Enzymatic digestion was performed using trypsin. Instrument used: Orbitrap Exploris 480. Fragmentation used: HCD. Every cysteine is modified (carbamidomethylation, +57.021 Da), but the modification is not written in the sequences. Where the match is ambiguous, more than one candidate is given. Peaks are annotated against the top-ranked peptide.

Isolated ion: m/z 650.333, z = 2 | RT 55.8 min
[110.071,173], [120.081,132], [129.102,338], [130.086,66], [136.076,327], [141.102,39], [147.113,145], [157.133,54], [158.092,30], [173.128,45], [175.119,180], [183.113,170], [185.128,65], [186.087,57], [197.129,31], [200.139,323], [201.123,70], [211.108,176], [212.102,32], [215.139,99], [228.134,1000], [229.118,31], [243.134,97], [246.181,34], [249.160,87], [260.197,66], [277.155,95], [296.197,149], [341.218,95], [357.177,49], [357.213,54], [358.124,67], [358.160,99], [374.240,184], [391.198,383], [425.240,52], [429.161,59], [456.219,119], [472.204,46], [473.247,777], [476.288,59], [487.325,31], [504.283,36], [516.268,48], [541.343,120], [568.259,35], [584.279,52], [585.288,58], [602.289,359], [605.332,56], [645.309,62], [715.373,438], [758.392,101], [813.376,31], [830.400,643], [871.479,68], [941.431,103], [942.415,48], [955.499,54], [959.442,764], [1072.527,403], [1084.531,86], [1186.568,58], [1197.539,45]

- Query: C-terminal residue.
  R, that is, arginine.

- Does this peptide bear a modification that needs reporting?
  No.

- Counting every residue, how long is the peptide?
  Residue count: 11.

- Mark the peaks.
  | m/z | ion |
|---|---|
| 175.119 | y1 |
| 473.247 | y4 |
| 602.289 | y5 |
| 715.373 | y6 |
| 830.400 | y7 |
| 959.442 | y8 |
| 1072.527 | y9 |
| 1186.568 | y10 |
| 228.134 | b2 |
| 341.218 | b3 |
| 585.288 | b5 |
| 158.092 | y1-NH3 |
| 456.219 | y4-NH3 |
| 584.279 | y5-H2O |
| 813.376 | y7-NH3 |
| 941.431 | y8-H2O |
| 942.415 | y8-NH3 |
| 211.108 | b2-NH3 |
| 568.259 | b5-NH3 |
| 200.139 | a2 |
| 201.123 | int DI-CO |
| 215.139 | int IE-CO |
| 229.118 | int DI |
| 243.134 | int IE |
| 357.177 | int NIE |
| 358.160 | int IED |
| 472.204 | int NIED |

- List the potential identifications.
  LNIEDIEPSNR - 99%